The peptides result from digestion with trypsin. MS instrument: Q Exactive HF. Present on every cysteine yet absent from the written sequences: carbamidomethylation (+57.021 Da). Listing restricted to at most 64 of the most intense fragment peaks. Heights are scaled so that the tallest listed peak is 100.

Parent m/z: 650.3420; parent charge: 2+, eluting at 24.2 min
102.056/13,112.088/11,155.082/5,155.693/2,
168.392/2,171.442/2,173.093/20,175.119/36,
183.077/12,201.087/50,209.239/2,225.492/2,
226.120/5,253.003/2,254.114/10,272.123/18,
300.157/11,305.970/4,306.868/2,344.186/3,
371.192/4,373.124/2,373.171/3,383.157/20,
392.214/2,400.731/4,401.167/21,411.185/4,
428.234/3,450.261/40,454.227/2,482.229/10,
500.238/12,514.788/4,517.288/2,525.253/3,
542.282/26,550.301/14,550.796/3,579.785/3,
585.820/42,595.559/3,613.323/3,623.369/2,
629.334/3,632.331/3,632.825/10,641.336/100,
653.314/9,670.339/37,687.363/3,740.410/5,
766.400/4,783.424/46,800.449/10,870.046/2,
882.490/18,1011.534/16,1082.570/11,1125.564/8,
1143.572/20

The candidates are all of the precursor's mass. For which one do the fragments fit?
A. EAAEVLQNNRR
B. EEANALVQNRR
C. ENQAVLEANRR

EAAEVLQNNRR, candidate A. Matched b and y fragment ions: 15 for A, 3 for B and 3 for C.

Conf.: high, 99%
Assigned peaks: 102.06 a1, 112.09 imm(R-NH3), 173.09 a2, 175.12 y1, 183.08 b2-H2O, 201.09 b2, 254.11 b3-H2O, 272.12 b3, 300.16 int AEV, 344.19 y5(2+), 371.19 int AAEV, 373.17 a4, 383.16 b4-H2O, 392.21 y6-NH3(2+), 400.73 y6(2+), 401.17 b4, 428.23 y3-NH3, 450.26 y7(2+), 482.23 b5-H2O, 500.24 b5, 514.79 y8(2+), 542.28 y4-NH3, 550.30 y9(2+), 585.82 y10(2+), 613.32 b6, 641.34 p-H2O(2+), 670.34 y5-NH3, 687.36 y5, 783.42 y6-NH3, 800.45 y6, 882.49 y7-NH3, 1011.53 y8-NH3, 1082.57 y9-NH3, 1125.56 b10